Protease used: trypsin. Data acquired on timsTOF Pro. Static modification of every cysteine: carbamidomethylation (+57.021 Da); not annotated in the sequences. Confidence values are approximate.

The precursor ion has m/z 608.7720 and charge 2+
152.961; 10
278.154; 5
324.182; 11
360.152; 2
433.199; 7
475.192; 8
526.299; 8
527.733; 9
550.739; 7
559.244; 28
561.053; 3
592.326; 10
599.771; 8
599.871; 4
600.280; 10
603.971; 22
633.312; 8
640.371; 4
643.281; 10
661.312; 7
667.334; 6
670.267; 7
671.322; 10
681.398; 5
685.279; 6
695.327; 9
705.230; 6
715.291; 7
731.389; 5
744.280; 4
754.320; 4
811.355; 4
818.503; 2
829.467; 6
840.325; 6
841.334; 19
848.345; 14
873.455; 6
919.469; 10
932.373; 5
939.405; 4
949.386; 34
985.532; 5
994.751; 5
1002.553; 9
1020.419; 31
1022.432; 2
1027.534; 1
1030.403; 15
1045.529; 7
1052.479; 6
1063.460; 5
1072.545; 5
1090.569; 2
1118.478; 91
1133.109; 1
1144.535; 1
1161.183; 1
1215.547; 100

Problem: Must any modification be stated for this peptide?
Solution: None to report.

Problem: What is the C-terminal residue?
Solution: Residue: lysine (K).

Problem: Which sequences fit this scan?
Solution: VPATYYEDMK
Confidence: 0.99

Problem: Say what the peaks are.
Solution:
| m/z | ion |
|---|---|
| 278.154 | y(2) |
| 475.192 | y(7)(2+) |
| 550.739 | y(9)-NH3(2+) |
| 559.244 | y(9)(2+) |
| 599.771 | parent-H2O(2+) |
| 685.279 | y(5) |
| 695.327 | b(6) |
| 848.345 | y(6) |
| 932.373 | y(7)-NH3 |
| 939.405 | b(8) |
| 949.386 | y(7) |
| 1020.419 | y(8) |

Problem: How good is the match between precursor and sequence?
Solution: Calc. m/z 608.7814, error -15.4 ppm.

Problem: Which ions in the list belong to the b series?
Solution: b6 and b8.

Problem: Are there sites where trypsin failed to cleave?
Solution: Count: 0.

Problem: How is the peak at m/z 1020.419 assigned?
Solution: m/z 1020.419 is assigned as y(8), that is, the last 8 residues (ATYYEDMK), charge 1+.